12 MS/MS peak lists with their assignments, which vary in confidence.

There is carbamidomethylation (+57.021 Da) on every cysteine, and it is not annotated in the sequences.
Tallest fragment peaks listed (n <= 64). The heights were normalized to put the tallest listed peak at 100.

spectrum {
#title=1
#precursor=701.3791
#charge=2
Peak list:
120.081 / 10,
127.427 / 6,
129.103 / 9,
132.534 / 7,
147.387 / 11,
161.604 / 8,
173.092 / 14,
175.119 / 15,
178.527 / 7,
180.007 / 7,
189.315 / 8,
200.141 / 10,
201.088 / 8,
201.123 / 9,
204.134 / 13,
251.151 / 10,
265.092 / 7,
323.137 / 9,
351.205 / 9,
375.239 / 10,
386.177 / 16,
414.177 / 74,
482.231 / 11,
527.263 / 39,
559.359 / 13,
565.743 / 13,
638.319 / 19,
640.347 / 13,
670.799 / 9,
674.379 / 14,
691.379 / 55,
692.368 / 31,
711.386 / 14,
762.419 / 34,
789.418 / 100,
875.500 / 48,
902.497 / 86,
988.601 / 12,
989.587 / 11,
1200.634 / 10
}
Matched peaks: 120.081 (immonium F); 129.103 (y1-H2O); 173.092 (internal-AT); 204.134 (y2); 251.151 (internal-HI); 351.205 (y3); 386.177 (a3); 414.177 (b3); 527.263 (b4); 640.347 (b5); 691.379 (y7); 692.368 (precursor-H2O(2+)); 711.386 (b6); 762.419 (y8); 875.500 (y9)
Peptide call: [Formyl]-FTHILAPATAFGK - leaning
Measured neutral mass: 1400.744 Da

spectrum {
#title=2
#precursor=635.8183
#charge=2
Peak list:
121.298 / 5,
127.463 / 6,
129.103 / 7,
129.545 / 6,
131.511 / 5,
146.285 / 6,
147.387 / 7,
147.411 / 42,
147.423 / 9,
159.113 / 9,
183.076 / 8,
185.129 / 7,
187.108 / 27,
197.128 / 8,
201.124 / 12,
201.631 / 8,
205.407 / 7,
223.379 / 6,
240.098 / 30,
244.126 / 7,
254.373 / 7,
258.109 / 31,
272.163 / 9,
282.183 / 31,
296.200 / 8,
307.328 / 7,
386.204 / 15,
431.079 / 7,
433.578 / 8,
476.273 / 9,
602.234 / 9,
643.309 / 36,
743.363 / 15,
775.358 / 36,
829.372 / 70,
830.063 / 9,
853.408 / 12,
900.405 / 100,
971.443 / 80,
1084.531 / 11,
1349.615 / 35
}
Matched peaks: 129.103 (y1-H2O); 159.113 (a2); 185.129 (internal-LA); 187.108 (b2); 201.124 (internal-SL); 240.098 (internal-AAN[Ammonia-loss]); 244.126 (y2); 258.109 (internal-AGE); 272.163 (internal-SLA); 282.183 (b3-H2O); 386.204 (y4); 643.309 (y7); 829.372 (y9); 900.405 (y10); 971.443 (y11); 1084.531 (y12)
Peptide call: VSLAAGEAADAAN[Ammonia-loss]K - leaning
Measured neutral mass: 1269.622 Da

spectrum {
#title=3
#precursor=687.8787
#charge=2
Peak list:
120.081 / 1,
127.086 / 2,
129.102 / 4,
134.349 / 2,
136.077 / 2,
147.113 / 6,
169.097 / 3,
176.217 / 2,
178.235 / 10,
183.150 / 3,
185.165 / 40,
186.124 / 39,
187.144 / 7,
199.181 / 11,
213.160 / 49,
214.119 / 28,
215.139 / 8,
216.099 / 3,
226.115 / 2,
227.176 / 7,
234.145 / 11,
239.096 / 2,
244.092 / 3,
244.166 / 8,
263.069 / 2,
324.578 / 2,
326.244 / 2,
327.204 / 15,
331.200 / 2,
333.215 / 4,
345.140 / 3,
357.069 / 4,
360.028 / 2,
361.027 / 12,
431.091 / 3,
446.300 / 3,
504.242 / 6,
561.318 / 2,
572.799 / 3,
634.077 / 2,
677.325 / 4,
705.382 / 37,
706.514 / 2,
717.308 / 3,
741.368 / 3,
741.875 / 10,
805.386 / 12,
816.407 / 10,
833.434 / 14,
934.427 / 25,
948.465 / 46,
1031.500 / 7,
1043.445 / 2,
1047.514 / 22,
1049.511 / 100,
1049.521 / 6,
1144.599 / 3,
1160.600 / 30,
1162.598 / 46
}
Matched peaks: 129.102 (y1-H2O); 147.113 (y1); 185.165 (a2); 187.144 (internal-LT-CO); 199.181 (internal-LL-CO); 213.160 (b2); 215.139 (internal-LT); 216.099 (internal-N[Deamidated]Q-CO); 227.176 (internal-LL); 234.145 (y2); 244.092 (internal-N[Deamidated]Q); 326.244 (b3); 333.215 (y3); 345.140 (internal-TN[Deamidated]Q); 446.300 (y4); 572.799 (y11-H2O(2+)); 705.382 (y7); 816.407 (y8-NH3); 833.434 (y8); 948.465 (y9); 1031.500 (y10-H2O); 1049.511 (y10); 1144.599 (y11-H2O); 1162.598 (y11)
Peptide call: VLLTN[Deamidated]QGSDLVSK - confident
Monoisotopic mass: 1373.7402 Da | Measured neutral mass: 1373.743 Da

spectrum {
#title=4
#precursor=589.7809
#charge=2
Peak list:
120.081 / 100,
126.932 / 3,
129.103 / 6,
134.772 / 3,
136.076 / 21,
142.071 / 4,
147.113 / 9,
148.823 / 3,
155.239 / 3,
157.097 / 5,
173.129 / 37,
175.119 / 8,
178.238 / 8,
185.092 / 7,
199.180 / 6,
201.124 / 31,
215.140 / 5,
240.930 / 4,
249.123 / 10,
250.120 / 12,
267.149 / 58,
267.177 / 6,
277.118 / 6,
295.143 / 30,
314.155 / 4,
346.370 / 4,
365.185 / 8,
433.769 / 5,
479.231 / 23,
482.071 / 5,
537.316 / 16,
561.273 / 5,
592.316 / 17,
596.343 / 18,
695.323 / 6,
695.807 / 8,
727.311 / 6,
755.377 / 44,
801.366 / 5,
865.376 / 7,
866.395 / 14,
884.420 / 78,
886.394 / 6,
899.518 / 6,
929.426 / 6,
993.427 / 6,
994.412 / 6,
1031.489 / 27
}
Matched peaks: 120.081 (immonium F); 129.103 (y1-H2O); 136.076 (immonium Y); 147.113 (y1); 249.123 (internal-FE-CO); 267.149 (a2); 277.118 (internal-FE); 295.143 (b2); 365.185 (y3); 479.231 (y4); 592.316 (y5); 755.377 (y6); 884.420 (y7); 1031.489 (y8)
Peptide call: FFEYINSMK - confident
Monoisotopic mass: 1177.5478 Da | Measured neutral mass: 1177.547 Da

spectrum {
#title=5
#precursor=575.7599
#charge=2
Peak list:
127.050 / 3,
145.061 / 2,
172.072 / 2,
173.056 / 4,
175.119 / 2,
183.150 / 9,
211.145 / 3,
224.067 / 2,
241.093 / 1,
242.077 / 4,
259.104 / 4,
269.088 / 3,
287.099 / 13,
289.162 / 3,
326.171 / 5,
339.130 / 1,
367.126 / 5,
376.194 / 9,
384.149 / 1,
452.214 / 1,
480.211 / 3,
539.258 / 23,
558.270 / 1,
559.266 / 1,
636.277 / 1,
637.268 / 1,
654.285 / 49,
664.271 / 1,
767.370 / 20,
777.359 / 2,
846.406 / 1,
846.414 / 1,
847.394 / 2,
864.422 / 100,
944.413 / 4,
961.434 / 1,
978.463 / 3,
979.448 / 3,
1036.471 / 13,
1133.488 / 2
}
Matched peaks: 145.061 (a2); 172.072 (internal-GN); 173.056 (b2); 175.119 (y1); 183.150 (internal-PI-CO); 211.145 (internal-PI); 259.104 (a3); 269.088 (b3-H2O); 287.099 (b3); 289.162 (y3); 326.171 (internal-PID); 367.126 (b4-NH3); 376.194 (y4); 384.149 (b4); 480.211 (b5-NH3); 539.258 (y5); 636.277 (y6-H2O); 654.285 (y6); 767.370 (y7); 846.414 (y8-H2O); 847.394 (y8-NH3); 864.422 (y8); 961.434 (y9-NH3); 978.463 (y9)
Peptide call: N[Deamidated]GNPIDYSGGR - tentative; NGN[Deamidated]PIDYSGGR - tentative
These differ only in where the modification sits.
Measured neutral mass: 1149.505 Da

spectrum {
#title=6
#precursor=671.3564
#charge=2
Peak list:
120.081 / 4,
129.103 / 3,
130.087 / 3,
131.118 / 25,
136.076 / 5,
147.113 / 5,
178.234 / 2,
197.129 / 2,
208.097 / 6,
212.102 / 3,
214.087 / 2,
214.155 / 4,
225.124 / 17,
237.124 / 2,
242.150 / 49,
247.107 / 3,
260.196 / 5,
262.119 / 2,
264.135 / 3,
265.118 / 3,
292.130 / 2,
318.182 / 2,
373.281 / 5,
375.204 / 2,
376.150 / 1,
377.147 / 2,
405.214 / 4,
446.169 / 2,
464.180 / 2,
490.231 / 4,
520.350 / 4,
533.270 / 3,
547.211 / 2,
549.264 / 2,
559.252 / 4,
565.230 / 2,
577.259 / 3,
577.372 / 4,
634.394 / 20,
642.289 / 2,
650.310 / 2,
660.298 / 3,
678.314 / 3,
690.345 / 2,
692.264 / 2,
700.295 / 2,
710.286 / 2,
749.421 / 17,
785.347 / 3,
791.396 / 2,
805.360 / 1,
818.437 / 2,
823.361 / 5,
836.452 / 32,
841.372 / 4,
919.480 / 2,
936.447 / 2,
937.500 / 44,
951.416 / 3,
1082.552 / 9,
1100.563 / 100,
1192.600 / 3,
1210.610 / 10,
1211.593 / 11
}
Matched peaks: 120.081 (immonium F); 129.103 (y1-H2O); 130.087 (y1-NH3); 136.076 (immonium Y); 147.113 (y1); 214.155 (a2); 225.124 (b2-NH3); 237.124 (internal-YT-CO); 242.150 (b2); 247.107 (internal-YT-H2O); 260.196 (y2); 262.119 (internal-GGF); 264.135 (internal-QY-CO); 265.118 (internal-YT); 292.130 (internal-QY); 318.182 (internal-GFL); 373.281 (y3); 375.204 (internal-GGFL); 377.147 (internal-N[Deamidated]GGF); 405.214 (b3); 520.350 (y4); 577.372 (y5); 634.394 (y6); 749.421 (y7); 818.437 (y8-H2O); 836.452 (y8); 937.500 (y9); 951.416 (b9-H2O); 1082.552 (y10-H2O); 1100.563 (y10); 1210.610 (y11-H2O); 1211.593 (y11-NH3)
Peptide call: LQYTSN[Deamidated]GGFLIK - confident
Monoisotopic mass: 1340.6976 Da | Measured neutral mass: 1340.698 Da

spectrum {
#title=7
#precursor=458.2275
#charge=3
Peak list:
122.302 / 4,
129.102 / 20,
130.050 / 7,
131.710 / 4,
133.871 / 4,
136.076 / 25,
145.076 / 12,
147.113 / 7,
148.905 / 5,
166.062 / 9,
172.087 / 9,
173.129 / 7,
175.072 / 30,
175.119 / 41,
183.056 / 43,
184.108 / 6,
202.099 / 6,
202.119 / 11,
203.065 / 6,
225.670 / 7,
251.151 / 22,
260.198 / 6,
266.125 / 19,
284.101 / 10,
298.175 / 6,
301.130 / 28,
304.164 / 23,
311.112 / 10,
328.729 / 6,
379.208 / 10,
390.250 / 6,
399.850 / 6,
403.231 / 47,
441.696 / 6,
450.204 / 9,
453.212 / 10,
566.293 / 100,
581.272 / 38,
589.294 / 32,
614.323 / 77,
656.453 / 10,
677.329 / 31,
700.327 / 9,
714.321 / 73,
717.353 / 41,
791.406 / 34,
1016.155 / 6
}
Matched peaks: 136.076 (immonium Y); 175.072 (a2); 175.119 (y1); 202.119 (y3(2+)); 203.065 (b2); 251.151 (internal-LH); 266.125 (internal-HQ); 304.164 (y2); 379.208 (internal-LHQ); 403.231 (y3); 453.212 (b4); 566.293 (y4); 581.272 (b5); 677.329 (y5-NH3); 791.406 (y6)
Peptide call: DSLHQPQYVER as its M+1 isotope - confident
Monoisotopic mass: 1370.6579 Da | Measured neutral mass: 1371.661 Da (M+1 peak)

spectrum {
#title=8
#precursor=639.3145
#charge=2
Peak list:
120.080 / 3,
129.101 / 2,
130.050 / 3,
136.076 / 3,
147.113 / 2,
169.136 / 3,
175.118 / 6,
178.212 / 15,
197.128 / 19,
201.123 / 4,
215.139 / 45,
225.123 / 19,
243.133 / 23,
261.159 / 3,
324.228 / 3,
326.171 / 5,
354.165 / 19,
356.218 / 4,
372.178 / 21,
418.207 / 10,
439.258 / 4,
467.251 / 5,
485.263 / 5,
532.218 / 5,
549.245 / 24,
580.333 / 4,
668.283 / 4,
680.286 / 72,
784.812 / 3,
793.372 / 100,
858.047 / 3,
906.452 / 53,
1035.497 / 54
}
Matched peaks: 175.118 (y1); 215.139 (a2); 225.123 (b2-H2O); 243.133 (b2); 354.165 (b3-H2O); 356.218 (internal-LEI); 372.178 (b3); 418.207 (y3); 467.251 (b4-H2O); 485.263 (b4); 532.218 (y4-NH3); 549.245 (y4); 580.333 (b5-H2O); 680.286 (y5); 793.372 (y6); 906.452 (y7); 1035.497 (y8)
Peptide call: ELEILMMQN[Deamidated]R - fairly confident; ELEILMMQ[Deamidated]NR - doubtful
These differ only in where the modification sits.
Monoisotopic mass: 1276.6155 Da | Measured neutral mass: 1276.614 Da

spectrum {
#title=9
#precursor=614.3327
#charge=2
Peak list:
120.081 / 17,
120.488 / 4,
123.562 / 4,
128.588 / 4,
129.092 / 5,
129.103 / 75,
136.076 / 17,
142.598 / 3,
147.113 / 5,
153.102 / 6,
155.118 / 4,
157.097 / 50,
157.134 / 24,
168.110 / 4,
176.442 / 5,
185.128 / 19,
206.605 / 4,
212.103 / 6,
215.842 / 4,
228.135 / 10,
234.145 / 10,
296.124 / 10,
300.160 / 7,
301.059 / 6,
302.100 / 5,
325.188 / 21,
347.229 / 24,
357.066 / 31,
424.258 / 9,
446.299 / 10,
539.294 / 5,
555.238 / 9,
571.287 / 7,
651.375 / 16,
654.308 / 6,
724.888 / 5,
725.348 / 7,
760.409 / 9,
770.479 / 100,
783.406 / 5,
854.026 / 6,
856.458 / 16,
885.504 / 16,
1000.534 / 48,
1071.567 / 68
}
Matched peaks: 129.103 (a1); 147.113 (y1); 157.097 (b1); 212.103 (internal-PN); 228.135 (b2); 234.145 (y2); 302.100 (internal-ADD); 325.188 (internal-PNL); 347.229 (y3); 424.258 (internal-PNLV); 446.299 (y4); 555.238 (b5); 770.479 (y7); 885.504 (y8); 1000.534 (y9); 1071.567 (y10)
Peptide call: [Carbamyl]-LADDPNLVLSK - fairly confident
Monoisotopic mass: 1226.6507 Da | Measured neutral mass: 1226.651 Da

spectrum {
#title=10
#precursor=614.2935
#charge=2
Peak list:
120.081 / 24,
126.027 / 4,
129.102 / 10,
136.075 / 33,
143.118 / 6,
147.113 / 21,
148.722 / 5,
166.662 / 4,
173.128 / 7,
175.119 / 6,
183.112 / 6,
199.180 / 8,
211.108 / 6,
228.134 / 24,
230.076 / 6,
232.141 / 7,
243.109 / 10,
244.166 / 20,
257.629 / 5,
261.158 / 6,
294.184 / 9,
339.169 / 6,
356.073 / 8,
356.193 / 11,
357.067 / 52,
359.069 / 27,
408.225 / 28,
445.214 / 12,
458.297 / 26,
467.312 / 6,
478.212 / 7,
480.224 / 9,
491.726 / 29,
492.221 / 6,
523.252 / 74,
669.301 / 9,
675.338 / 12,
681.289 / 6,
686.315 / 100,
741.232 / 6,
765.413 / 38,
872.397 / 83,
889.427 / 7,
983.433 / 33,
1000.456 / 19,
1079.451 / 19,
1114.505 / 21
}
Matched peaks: 120.081 (immonium F); 129.102 (y1-H2O); 136.075 (immonium Y); 147.113 (y1); 211.108 (b2-NH3); 228.134 (b2); 230.076 (internal-N[Deamidated]N); 243.109 (internal-NQ); 294.184 (y2); 339.169 (b3-NH3); 356.193 (b3); 408.225 (y3); 478.212 (internal-QWY); 492.221 (y7-NH3(2+)); 523.252 (y4); 686.315 (y5); 872.397 (y6); 983.433 (y7-NH3); 1000.456 (y7); 1114.505 (y8)
Peptide call: INQWYN[Deamidated]NFK - fairly confident
Monoisotopic mass: 1226.5720 Da | Measured neutral mass: 1226.572 Da

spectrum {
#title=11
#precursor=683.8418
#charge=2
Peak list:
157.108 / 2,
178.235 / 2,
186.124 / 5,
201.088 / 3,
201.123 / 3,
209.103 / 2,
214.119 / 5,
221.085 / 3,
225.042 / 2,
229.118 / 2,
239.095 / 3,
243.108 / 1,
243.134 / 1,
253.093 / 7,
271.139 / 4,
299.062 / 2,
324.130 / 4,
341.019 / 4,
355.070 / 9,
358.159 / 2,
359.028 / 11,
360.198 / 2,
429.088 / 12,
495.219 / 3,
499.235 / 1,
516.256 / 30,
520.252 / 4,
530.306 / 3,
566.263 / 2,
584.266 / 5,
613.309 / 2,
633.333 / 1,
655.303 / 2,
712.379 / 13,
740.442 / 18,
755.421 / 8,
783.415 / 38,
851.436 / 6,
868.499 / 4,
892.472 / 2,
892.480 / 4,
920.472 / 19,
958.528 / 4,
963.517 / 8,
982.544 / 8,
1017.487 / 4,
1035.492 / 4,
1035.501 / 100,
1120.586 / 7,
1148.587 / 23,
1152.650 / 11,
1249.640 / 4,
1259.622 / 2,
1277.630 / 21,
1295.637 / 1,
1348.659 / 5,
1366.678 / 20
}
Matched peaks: 201.088 (y2-H2O); 201.123 (internal-DL-CO); 209.103 (internal-AH); 229.118 (internal-DL); 243.134 (internal-LE); 253.093 (internal-HD); 324.130 (internal-AHD); 358.159 (internal-DLE); 495.219 (internal-HDLE); 499.235 (b4-NH3); 516.256 (b4); 520.252 (internal-PVAHD); 566.263 (y5-H2O); 584.266 (y5); 613.309 (b5); 633.333 (internal-PVAHDL); 655.303 (y6); 712.379 (b6); 755.421 (a7); 783.415 (b7); 892.480 (a8); 920.472 (b8); 1017.487 (b9-H2O); 1035.501 (b9); 1120.586 (a10); 1148.587 (b10); 1249.640 (a11); 1259.622 (b11-H2O); 1277.630 (b11); 1366.678 (precursor)
Peptide call: RPFDPVAHDLEA - confident
Monoisotopic mass: 1365.6677 Da | Measured neutral mass: 1365.669 Da

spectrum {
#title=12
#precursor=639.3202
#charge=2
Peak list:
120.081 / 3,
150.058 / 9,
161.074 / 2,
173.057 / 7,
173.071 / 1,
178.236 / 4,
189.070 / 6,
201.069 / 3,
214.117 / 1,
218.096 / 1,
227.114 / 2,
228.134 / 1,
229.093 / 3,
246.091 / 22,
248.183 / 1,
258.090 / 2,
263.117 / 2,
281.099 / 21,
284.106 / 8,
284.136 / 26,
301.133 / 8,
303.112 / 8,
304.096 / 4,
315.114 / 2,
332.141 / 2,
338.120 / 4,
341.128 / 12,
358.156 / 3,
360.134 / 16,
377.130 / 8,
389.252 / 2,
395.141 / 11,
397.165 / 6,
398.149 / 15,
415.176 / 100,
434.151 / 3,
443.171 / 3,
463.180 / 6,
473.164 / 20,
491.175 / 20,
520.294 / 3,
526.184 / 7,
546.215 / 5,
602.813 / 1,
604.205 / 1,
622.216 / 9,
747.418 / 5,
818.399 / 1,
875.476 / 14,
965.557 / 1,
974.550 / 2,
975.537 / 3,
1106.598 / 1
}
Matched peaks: 173.057 (b1); 304.096 (b2); 389.252 (y3); 520.294 (y4); 747.418 (y6); 875.476 (y7); 974.550 (y8)
Peptide call: [Carbamyl]-EMVQNLMTIR - tentative
Measured neutral mass: 1276.626 Da

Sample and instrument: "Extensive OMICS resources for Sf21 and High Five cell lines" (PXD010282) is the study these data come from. Organisms in this study: Spodoptera frugiperda and Trichoplusia ni. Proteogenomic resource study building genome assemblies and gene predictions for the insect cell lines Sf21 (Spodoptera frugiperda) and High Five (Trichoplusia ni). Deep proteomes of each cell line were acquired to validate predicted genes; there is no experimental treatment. The protease used was trypsin. Charge deconvolution was applied to those fragments whose charge was readable.